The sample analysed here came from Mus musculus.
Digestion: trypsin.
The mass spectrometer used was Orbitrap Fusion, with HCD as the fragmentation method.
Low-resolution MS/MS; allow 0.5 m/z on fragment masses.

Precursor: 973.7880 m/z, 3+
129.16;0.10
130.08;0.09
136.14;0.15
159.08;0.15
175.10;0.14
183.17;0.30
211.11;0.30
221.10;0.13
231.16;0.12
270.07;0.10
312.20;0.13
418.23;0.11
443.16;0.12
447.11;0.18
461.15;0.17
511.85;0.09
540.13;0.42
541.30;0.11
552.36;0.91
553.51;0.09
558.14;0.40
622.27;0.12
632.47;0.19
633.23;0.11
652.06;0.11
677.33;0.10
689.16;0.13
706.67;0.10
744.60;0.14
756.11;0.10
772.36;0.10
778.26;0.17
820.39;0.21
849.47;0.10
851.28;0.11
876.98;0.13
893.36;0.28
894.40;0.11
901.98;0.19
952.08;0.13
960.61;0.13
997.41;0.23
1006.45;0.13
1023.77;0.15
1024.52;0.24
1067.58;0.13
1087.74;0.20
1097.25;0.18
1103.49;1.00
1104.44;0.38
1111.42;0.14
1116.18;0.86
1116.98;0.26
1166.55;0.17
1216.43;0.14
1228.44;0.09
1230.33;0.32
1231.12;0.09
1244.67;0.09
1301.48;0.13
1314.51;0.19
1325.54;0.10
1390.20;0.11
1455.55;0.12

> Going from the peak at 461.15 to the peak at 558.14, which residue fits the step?
Spacing 96.99 -> proline (P), residue mass 97.05.

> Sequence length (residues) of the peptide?
It has 26 residues.

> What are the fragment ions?
ion	m/z
y1	175.10
y3	418.23
y5	677.33
y6	778.26
y7	893.36
y7²⁺	447.11
y8	1006.45
y9	1103.49
y9²⁺	552.36
y16²⁺	901.98
y19²⁺	1067.58
y20²⁺	1116.18
y20³⁺	744.60
y22²⁺	1230.33
y22³⁺	820.39
y23³⁺	849.47
b4	461.15
b5	558.14
b6	689.16
b14	1455.55
b4-H2O	443.16
b5-H2O	540.13
b4²⁺ or a2	231.16
b5-H2O isotope	541.30
y7 isotope	894.40
y9 isotope	1104.44

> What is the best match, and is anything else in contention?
{"[Gln->pyro-Glu]-QFDSPMPSPFHGGSFTLPLDTMKNER": "high"}

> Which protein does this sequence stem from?
Microtubule-associated protein 2 (Map2, P20357), residues 306 to 331.

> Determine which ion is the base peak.
Peak at m/z 1103.49, assigned y9: the last 9 residues (PLDTMKNER), charge 1+.

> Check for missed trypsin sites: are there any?
Yes, 1; the enzyme did not cut after K23.